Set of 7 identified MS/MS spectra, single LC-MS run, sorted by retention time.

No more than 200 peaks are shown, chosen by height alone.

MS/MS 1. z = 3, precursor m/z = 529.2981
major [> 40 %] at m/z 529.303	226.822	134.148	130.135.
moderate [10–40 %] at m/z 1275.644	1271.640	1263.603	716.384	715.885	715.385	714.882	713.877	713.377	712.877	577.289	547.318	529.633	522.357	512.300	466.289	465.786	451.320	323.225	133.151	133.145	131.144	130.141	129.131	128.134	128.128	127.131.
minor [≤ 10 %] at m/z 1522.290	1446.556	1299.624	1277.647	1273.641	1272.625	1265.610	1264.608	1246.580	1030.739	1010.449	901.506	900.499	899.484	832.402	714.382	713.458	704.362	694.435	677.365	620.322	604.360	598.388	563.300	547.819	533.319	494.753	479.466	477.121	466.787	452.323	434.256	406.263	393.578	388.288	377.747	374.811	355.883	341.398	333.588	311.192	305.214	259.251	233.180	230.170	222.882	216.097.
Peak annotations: 451.320 [y1+ +K[TMTpro]] | 598.388 [y2+ +F] | 377.747 [y3++ +R] | 512.300 [y6++ +GPD] | 434.256 [b1+ +[TMTpro]-E] | 563.300 [b2+ +E] | 620.322 [b3+ +G] | 832.402 [b5+ +PD] | 494.753 [b6++ +R] | 406.263 [a1+] | 529.303 [p+++] | 305.214 [cleaved tag] | 127.131 [reporter ion] | 128.128 [reporter ion] | 128.134 [reporter ion] | 129.131 [reporter ion] | 130.135 [reporter ion] | 130.141 [reporter ion] | 131.144 [reporter ion] | 133.145 [reporter ion] | 133.151 [reporter ion] | 134.148 [reporter ion] | 452.323 [y1+ isotope] | 529.633 [p+++ isotope]
Ranked matches: {"[TMTpro]-EEGPDRFK[TMTpro]": 0.99}

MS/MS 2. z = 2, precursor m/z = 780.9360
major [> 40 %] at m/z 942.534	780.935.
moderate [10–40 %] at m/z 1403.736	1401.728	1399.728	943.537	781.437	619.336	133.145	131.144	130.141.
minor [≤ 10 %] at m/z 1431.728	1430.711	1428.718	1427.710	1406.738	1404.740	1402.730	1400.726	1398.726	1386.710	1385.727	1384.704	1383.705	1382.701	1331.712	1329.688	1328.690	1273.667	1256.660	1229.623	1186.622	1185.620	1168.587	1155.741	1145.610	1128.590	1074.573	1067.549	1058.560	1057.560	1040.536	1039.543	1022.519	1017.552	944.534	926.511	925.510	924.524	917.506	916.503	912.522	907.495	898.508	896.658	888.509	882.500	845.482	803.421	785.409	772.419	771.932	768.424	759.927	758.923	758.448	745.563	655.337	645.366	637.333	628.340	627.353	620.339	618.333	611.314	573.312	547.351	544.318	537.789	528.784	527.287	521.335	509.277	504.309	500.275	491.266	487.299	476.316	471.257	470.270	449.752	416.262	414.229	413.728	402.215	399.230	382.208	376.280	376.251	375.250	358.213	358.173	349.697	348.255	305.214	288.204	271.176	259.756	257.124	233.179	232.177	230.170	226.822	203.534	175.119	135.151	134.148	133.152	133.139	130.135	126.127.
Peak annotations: 175.119 [y1+ +R] | 288.204 [y2+ +I] | 416.262 [y3+ +Q] | 487.299 [y4+ +A] | 544.318 [y5+ +G] | 645.366 [y6+ +T] | 758.448 [y7+ +L] | 845.482 [y8+ +S] | 942.534 [y9+ +P] | 1057.560 [y10+ +D] | 1185.620 [y11+ +Q] | 376.251 [b1+ +[TMTpro]-A] | 504.309 [b2+ +Q] | 619.336 [b3+ +D] | 803.421 [b5+ +PS] | 916.503 [b6+ +L] | 1017.552 [b7+ +T] | 1074.573 [b8+ +G] | 1145.610 [b9+ +A] | 1273.667 [b10+ +Q] | 271.176 [y2-NH3+] | 399.230 [y3-NH3+] | 470.270 [y4-NH3+] | 527.287 [y5-NH3+] | 627.353 [y6-H2O+] | 628.340 [y6-NH3+] | 924.524 [y9-H2O+] | 925.510 [y9-NH3+] | 1039.543 [y10-H2O+] | 1040.536 [y10-NH3+] | 1168.587 [y11-NH3+] | 785.409 [b5-H2O+] | 1128.590 [b9-NH3+] | 348.255 [a1+] | 476.316 [a2+] | 888.509 [a6+] | 771.932 [p-H2O++] | 772.419 [p-NH3++] | 780.935 [p++] | 257.124 [int(GAQ)] | 358.173 [int(TGAQ)] | 305.214 [cleaved tag] | 126.127 [reporter ion] | 130.135 [reporter ion] | 130.141 [reporter ion] | 131.144 [reporter ion] | 133.139 [reporter ion] | 133.145 [reporter ion] | 133.152 [reporter ion] | 134.148 [reporter ion] | 135.151 [reporter ion] | 620.339 [b3+ isotope] | 781.437 [p++ isotope] | 917.506 [b6+ isotope] | 926.511 [y9-NH3+ isotope] | 943.537 [y9+ isotope] | 944.534 [y9+ 2nd isotope] | 1058.560 [y10+ isotope] | 1186.622 [y11+ isotope]
Ranked matches: {"[TMTpro]-AQDPSLTGAQIR": 0.99}

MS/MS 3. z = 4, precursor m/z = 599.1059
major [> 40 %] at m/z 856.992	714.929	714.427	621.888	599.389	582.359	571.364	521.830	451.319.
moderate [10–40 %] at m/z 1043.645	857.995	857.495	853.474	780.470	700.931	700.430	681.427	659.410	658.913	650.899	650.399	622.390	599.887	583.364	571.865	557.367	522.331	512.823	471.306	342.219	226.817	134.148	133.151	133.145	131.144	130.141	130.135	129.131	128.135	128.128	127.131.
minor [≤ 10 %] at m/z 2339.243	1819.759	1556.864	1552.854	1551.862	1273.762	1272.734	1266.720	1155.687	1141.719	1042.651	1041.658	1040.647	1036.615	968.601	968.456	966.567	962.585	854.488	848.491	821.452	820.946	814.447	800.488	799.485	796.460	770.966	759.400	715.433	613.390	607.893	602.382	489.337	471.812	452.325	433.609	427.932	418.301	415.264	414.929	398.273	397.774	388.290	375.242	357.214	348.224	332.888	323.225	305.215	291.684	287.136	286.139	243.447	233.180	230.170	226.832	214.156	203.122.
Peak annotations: 451.319 [y1+ +K[TMTpro]] | 582.359 [y2+ +M] | 291.684 [y2++] | 681.427 [y3+ +V] | 796.460 [y4+ +D] | 853.474 [y5+ +G] | 966.567 [y6+ +L] | 397.774 [b2++ +[TMTpro]-GK[TMTpro]] | 471.306 [b3++ +F] | 1042.651 [b4+ +T] | 521.830 [b4++] | 1141.719 [b5+ +V] | 571.364 [b5++] | 621.888 [b6++ +T] | 650.399 [b7++ +G] | 714.427 [b8++ +Q] | 770.966 [b9++ +L] | 799.485 [b10++ +G] | 856.992 [b11++ +D] | 512.823 [b4-H2O++] | 286.139 [int(LGD)] | 287.136 [int(TGQ)] | 305.215 [cleaved tag] | 127.131 [reporter ion] | 128.128 [reporter ion] | 128.135 [reporter ion] | 129.131 [reporter ion] | 130.135 [reporter ion] | 130.141 [reporter ion] | 131.144 [reporter ion] | 133.145 [reporter ion] | 133.151 [reporter ion] | 134.148 [reporter ion] | 398.273 [b2++ isotope] | 452.325 [y1+ isotope] | 471.812 [b3++ isotope] | 522.331 [b4++ isotope] | 571.865 [b5++ isotope] | 583.364 [y2+ isotope] | 622.390 [b6++ isotope] | 650.899 [b7++ isotope] | 714.929 [b8++ isotope] | 715.433 [b8++ 2nd isotope] | 857.495 [b11++ isotope] | 857.995 [b11++ 2nd isotope] | 1043.645 [b4+ isotope]
Ranked matches: {"[TMTpro]-GK[TMTpro]FTVTGQLGDVMK[TMTpro]": 0.99}

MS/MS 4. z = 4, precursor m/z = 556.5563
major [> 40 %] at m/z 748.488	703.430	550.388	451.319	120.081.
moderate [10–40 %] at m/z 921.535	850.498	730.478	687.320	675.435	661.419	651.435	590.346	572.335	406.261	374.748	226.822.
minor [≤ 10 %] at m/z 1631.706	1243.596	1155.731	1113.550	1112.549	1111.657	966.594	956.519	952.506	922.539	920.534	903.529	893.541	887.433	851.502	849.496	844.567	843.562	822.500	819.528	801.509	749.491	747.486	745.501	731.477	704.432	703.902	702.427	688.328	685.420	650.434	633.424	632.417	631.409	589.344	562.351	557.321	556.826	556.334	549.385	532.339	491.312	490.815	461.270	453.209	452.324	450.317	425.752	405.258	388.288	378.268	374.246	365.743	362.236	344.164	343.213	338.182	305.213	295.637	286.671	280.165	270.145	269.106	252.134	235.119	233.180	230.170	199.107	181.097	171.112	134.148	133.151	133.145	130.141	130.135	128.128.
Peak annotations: 338.182 [y2+ +YR] | 453.209 [y3+ +D] | 295.637 [y4++ +H] | 687.320 [y5+ +P] | 344.164 [y5++] | 887.433 [y7+ +SI] | 1112.549 [y9+ +PQ] | 1243.596 [y10+ +M] | 532.339 [b2+ +[TMTpro]-LN] | 631.409 [b3+ +V] | 730.478 [b4+ +V] | 843.562 [b5+ +L] | 490.815 [b6++ +H] | 1111.657 [b7+ +M] | 305.213 [cleaved tag] | 128.128 [reporter ion] | 130.135 [reporter ion] | 130.141 [reporter ion] | 133.145 [reporter ion] | 133.151 [reporter ion] | 134.148 [reporter ion] | 491.312 [b6++ isotope] | 632.417 [b3+ isotope] | 688.328 [y5+ isotope] | 731.477 [b4+ isotope] | 844.567 [b5+ isotope] | 1113.550 [y9+ isotope]
Ranked matches: {"[TMTpro]-LNVVLHMPQSIPHDYR": 0.90}
Further peaks fit a co-eluting peptide: [TMTpro]-TPSLFAPTVK[TMTpro] (3+, m/z 557.01): 451.319 [y1+] | 550.388 [y2+] | 590.346 [b3+] | 651.435 [y3+] | 703.430 [b4+] | 748.488 [y4+] | 819.528 [y5+] | 850.498 [b5+] | 921.535 [b6+] | 966.594 [y6+]

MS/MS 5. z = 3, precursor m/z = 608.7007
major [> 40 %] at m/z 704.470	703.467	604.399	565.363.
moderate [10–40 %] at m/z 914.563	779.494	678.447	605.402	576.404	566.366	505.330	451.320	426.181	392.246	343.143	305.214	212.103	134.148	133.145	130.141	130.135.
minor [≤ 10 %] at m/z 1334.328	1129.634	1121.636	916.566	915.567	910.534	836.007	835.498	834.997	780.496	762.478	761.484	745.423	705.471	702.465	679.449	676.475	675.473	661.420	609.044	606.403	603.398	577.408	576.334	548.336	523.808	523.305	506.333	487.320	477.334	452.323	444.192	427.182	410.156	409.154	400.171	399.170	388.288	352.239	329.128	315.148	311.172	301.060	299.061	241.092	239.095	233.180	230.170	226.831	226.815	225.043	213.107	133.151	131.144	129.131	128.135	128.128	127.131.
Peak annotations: 451.320 [y1+ +K[TMTpro]] | 565.363 [y2+ +N] | 678.447 [y3+ +L] | 779.494 [y4+ +T] | 910.534 [y5+ +M] | 1121.636 [y7+ +PN] | 392.246 [b1+ +[TMTpro]-S] | 505.330 [b2+ +L] | 604.399 [b3+ +V] | 703.467 [b4+ +V] | 914.563 [b6+ +PN] | 548.336 [y2-NH3+] | 661.420 [y3-NH3+] | 761.484 [y4-H2O+] | 487.320 [b2-H2O+] | 1129.634 [b8-NH3+] | 477.334 [a2+] | 576.404 [a3+] | 675.473 [a4+] | 212.103 [int(PN)] | 311.172 [int(VPN)] | 343.143 [int(PNM)] | 444.192 [int(PNMT)] | 305.214 [cleaved tag] | 127.131 [reporter ion] | 128.128 [reporter ion] | 128.135 [reporter ion] | 129.131 [reporter ion] | 130.135 [reporter ion] | 130.141 [reporter ion] | 131.144 [reporter ion] | 133.145 [reporter ion] | 133.151 [reporter ion] | 134.148 [reporter ion] | 213.107 [int(PN) isotope] | 452.323 [y1+ isotope] | 506.333 [b2+ isotope] | 566.366 [y2+ isotope] | 577.408 [a3+ isotope] | 605.402 [b3+ isotope] | 606.403 [b3+ 2nd isotope] | 676.475 [a4+ isotope] | 679.449 [y3+ isotope] | 704.470 [b4+ isotope] | 705.471 [b4+ 2nd isotope] | 780.496 [y4+ isotope] | 915.567 [b6+ isotope] | 916.566 [b6+ 2nd isotope]
Ranked matches: {"[TMTpro]-SLVVPNMTLNK[TMTpro]": 0.99}

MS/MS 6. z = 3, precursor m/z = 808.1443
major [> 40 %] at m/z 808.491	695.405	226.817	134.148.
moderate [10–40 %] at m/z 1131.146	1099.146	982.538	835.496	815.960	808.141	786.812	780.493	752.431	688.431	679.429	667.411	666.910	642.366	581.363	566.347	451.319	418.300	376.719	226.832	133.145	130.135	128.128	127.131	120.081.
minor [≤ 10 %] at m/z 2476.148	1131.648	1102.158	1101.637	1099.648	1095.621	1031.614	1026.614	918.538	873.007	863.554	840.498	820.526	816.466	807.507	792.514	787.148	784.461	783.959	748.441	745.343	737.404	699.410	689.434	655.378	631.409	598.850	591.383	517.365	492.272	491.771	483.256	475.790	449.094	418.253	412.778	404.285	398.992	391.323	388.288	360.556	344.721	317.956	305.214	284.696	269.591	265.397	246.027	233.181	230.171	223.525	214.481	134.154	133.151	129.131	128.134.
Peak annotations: 451.319 [y1+ +K[TMTpro]] | 566.347 [y2+ +D] | 679.429 [y3+ +L] | 792.514 [y4+ +L] | 863.554 [y5+ +A] | 1026.614 [y6+ +Y] | 412.778 [b2++ +[TMTpro]-SK[TMTpro]] | 598.850 [b5++ +PM[Oxidation]Q] | 642.366 [b6++ +S] | 815.960 [b9++ +LYA] | 786.812 [p-CH4SO+++] | 808.141 [p+++] | 305.214 [cleaved tag] | 127.131 [reporter ion] | 128.128 [reporter ion] | 128.134 [reporter ion] | 129.131 [reporter ion] | 130.135 [reporter ion] | 133.145 [reporter ion] | 133.151 [reporter ion] | 134.148 [reporter ion] | 134.154 [reporter ion] | 787.148 [p-CH4SO+++ isotope] | 816.466 [b9++ isotope]
Ranked matches: {"[TMTpro]-SK[TMTpro]PM[Oxidation]QSLYALLDK[TMTpro]": 0.99}
Further peaks fit a co-eluting peptide: [TMTpro]-VINGFM[Oxidation]IQGGGFEPGM[Oxidation]K[TMTpro] (3+, m/z 808.09): 517.365 [b2+] | 631.409 [b3+] | 655.378 [y3+] | 688.431 [b4+] | 752.431 [y4+] | 835.496 [b5+] | 982.538 [b6+] | 1095.621 [b7+]

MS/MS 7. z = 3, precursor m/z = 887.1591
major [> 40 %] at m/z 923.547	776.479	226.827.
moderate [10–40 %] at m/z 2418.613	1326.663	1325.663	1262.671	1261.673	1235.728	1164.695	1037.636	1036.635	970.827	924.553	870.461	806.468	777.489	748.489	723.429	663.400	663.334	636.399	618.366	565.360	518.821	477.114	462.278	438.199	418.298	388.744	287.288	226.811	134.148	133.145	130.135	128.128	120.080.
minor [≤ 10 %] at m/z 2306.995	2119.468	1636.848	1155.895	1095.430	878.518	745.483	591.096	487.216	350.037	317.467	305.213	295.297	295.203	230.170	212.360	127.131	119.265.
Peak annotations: 565.360 [y2+ +NK[TMTpro]] | 636.399 [y3+ +A] | 723.429 [y4+ +S] | 870.461 [y5+ +M[Oxidation]] | 1325.663 [y10+] | 663.334 [y10++] | 418.298 [b1+ +[TMTpro]-L] | 663.400 [b4+ +TSG] | 776.479 [b5+ +L] | 923.547 [b6+ +F] | 1036.635 [b7+ +I] | 1164.695 [b8+ +Q] | 1235.728 [b9+ +A] | 806.468 [y5-CH4SO+] | 1261.673 [y10-CH4SO+] | 748.489 [a5+] | 120.080 [imm. F] | 305.213 [cleaved tag] | 127.131 [reporter ion] | 128.128 [reporter ion] | 130.135 [reporter ion] | 133.145 [reporter ion] | 134.148 [reporter ion] | 777.489 [b5+ isotope] | 924.553 [b6+ isotope] | 1037.636 [b7+ isotope] | 1262.671 [y10-CH4SO+ isotope] | 1326.663 [y10+ isotope]
Ranked matches: {"[TMTpro]-LTSGLFIQAVPDGSVM[Oxidation]SANK[TMTpro]": 0.99}

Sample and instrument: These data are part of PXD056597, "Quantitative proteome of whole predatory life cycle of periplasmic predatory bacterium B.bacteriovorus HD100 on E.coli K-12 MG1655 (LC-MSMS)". The biological material was derived from Bdellovibrio bacteriovorus HD100. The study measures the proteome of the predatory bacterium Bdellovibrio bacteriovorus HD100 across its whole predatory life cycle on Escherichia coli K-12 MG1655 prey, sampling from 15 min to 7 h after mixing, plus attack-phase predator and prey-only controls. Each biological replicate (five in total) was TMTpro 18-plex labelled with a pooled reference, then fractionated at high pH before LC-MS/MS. The sample: strain: HD100 and K-12 MG1655; material: cell pellet; genotype: wild type; medium: Ca/HEPES buffer. Protein digestion was performed with trypsin. Source instrument: Orbitrap Fusion Lumos.